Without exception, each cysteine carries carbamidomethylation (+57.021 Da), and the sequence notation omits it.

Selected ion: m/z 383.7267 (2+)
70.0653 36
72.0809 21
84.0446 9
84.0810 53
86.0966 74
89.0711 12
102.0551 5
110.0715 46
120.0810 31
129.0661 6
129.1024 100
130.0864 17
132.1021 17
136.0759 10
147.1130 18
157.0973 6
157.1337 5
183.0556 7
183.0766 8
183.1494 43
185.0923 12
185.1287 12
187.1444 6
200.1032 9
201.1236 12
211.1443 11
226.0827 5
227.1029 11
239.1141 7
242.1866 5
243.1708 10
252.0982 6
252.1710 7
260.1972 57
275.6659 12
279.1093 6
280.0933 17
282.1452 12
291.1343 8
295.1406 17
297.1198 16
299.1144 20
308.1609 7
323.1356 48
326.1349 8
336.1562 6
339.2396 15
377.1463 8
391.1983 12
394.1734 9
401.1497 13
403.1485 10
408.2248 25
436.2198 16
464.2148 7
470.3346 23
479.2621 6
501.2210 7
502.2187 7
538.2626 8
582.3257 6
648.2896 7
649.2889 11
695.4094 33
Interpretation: (-18.01)-EQGPLIK (prob. 0.99)
Molecular formula: C35H59N9O10 | Calculated monoisotopic mass: 765.4385 Da | Share of listed intensity explained: 42% | Backbone bonds with an ion: 4 of 6
Ions assigned: 147.1130 y1, 260.1972 y2, 470.3346 y4, 297.1198 b3, 394.1734 b4, 129.1024 y1-H2O, 130.0864 y1-NH3, 242.1866 y2-H2O, 243.1708 y2-NH3, 279.1093 b3-H2O, 280.0933 b3-NH3, 377.1463 b4-NH3, 84.0446 a1, 70.0653 imm P, 84.0810 imm K-NH3, 86.0966 imm L/I, 102.0551 imm E

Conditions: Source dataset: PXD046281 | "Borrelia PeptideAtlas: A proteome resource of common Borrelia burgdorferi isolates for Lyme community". Sample from Borreliella burgdorferi. Sample details: run type: fraction series; strain: B31-5A4; extract: total proteome, high pH reversed-phase fractionation; fraction: fraction 5.